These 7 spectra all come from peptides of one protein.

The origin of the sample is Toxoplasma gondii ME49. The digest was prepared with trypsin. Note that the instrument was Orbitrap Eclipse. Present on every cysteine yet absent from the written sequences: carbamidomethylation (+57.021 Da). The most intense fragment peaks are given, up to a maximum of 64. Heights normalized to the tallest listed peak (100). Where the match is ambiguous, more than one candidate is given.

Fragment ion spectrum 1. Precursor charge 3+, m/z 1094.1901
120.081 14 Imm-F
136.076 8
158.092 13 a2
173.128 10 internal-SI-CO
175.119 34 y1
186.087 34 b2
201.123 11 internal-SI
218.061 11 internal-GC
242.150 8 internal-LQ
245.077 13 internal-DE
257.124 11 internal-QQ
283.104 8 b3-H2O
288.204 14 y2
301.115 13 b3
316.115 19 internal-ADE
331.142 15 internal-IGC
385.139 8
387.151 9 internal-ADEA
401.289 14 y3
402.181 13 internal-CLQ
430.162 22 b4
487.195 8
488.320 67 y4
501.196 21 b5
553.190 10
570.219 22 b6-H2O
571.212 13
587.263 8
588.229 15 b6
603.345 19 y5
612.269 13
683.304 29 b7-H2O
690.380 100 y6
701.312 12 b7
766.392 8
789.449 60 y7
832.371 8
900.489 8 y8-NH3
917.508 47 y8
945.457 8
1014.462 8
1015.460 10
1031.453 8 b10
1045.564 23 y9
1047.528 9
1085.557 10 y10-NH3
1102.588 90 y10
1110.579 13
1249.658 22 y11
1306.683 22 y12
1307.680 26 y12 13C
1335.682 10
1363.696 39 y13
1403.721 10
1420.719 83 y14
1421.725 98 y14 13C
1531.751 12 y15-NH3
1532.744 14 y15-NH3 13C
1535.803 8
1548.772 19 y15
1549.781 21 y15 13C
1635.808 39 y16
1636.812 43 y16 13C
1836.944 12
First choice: NADEASIGCLQQSASLSQGGGFGQQVSDSLLR 0.99

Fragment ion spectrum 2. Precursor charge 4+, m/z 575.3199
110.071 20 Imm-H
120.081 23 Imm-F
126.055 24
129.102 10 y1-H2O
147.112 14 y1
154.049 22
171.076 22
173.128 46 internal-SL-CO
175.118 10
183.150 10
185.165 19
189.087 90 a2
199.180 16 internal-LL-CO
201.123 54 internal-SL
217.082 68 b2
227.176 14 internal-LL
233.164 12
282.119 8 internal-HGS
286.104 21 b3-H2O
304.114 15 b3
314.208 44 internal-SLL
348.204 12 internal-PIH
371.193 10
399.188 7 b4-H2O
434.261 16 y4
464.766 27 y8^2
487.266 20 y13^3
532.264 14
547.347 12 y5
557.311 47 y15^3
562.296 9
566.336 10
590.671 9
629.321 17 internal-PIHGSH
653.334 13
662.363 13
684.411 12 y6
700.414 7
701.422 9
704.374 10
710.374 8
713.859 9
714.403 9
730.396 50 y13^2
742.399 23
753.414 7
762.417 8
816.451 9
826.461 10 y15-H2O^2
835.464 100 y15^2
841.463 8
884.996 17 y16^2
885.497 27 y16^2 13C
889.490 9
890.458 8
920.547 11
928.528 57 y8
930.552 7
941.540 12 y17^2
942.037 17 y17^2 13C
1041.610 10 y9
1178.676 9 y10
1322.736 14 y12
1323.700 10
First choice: SESLLVPIHGSHLPFHLSTVK 0.99

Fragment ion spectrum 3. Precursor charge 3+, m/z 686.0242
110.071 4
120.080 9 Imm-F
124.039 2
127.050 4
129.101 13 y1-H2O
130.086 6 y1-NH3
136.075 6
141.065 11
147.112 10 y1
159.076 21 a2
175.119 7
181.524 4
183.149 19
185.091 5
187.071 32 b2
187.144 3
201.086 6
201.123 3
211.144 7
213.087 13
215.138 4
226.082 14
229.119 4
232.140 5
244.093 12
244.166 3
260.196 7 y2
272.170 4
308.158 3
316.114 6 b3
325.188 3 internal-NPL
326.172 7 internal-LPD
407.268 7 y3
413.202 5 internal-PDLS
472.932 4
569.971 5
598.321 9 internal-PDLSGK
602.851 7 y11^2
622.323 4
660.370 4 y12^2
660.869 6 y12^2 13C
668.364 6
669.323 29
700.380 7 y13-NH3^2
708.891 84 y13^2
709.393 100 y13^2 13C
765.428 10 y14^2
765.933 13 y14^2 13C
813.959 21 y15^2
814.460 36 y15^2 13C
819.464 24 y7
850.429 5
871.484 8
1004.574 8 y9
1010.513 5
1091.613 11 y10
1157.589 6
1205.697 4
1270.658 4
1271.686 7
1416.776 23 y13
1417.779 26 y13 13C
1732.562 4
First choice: GEENPLPDLSGKPDTVFIK 0.99

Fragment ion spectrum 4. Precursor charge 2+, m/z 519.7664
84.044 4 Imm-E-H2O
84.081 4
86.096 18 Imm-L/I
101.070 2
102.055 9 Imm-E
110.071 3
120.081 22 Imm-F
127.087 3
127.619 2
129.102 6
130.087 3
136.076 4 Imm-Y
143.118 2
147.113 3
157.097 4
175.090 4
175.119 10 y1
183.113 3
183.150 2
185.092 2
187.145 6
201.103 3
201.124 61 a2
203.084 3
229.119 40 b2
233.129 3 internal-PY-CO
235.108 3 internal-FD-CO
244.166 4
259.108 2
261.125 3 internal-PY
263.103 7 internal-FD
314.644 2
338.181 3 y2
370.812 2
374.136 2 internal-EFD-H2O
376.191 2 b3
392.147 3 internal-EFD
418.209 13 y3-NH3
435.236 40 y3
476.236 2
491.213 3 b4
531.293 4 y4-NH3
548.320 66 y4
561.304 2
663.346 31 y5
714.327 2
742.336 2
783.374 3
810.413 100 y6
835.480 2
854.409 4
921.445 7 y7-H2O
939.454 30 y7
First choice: VEFDLPYR 0.99

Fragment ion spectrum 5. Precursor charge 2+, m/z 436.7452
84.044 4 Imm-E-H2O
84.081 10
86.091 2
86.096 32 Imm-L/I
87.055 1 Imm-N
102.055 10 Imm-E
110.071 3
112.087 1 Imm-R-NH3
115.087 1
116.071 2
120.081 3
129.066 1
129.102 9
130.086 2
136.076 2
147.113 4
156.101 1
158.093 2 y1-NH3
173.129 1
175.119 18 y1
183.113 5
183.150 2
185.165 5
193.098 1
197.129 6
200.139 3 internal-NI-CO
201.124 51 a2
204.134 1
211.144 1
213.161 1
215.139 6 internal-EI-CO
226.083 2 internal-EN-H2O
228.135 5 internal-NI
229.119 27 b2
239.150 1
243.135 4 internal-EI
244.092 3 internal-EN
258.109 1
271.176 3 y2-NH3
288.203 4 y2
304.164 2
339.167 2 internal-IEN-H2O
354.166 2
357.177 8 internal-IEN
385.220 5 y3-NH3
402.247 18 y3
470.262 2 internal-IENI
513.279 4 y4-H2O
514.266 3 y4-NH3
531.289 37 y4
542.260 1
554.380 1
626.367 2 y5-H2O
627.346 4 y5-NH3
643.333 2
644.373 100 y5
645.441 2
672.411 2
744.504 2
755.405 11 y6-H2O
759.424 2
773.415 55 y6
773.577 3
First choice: VEIENIR 0.99

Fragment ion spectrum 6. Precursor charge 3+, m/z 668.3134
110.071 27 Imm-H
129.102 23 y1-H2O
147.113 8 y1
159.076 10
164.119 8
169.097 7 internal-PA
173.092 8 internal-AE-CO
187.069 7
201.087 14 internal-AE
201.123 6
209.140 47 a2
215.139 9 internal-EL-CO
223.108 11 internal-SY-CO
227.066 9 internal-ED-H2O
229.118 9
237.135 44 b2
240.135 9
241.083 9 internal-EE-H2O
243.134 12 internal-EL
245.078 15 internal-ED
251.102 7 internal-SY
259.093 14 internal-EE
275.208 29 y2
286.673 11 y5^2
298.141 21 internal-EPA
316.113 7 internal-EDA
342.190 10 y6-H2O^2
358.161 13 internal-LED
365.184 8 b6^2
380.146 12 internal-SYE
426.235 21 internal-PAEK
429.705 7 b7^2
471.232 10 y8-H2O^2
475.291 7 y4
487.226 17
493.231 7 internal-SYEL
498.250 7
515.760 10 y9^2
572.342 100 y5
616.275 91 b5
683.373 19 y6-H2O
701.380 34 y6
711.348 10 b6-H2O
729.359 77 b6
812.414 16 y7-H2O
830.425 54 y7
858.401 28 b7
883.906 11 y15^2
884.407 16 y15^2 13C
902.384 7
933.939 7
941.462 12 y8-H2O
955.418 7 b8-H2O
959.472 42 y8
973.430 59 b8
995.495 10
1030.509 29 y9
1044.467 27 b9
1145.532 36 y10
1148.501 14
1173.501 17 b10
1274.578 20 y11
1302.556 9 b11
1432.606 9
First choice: HVSYELEDAEEEPAEKK 0.99

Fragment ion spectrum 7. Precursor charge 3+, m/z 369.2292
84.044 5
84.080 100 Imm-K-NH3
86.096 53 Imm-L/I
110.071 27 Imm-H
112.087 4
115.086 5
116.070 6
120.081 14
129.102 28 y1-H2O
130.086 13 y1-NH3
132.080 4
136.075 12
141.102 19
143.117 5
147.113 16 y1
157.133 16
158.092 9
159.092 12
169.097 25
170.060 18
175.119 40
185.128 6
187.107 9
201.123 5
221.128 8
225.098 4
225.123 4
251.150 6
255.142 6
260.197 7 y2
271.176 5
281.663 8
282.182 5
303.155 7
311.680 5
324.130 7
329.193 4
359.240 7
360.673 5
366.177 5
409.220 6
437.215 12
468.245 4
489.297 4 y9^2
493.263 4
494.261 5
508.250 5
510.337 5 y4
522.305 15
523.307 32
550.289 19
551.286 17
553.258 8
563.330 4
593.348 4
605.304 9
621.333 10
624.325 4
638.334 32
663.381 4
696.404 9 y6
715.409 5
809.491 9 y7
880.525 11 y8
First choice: KPALADHLLK 0.99

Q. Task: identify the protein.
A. FACT complex subunit (FACT140, A0A125YHC4).

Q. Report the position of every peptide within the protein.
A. NADEASIGCLQQSASLSQGGGFGQQVSDSLLR (194-225), VEIENIR (250-256), KPALADHLLK (416-425), HVSYELEDAEEEPAEKK (505-521), SESLLVPIHGSHLPFHLSTVK (678-698), GEENPLPDLSGKPDTVFIK (742-760), VEFDLPYR (954-961).

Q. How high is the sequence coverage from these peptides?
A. Covered residues: 114/1198 (10%).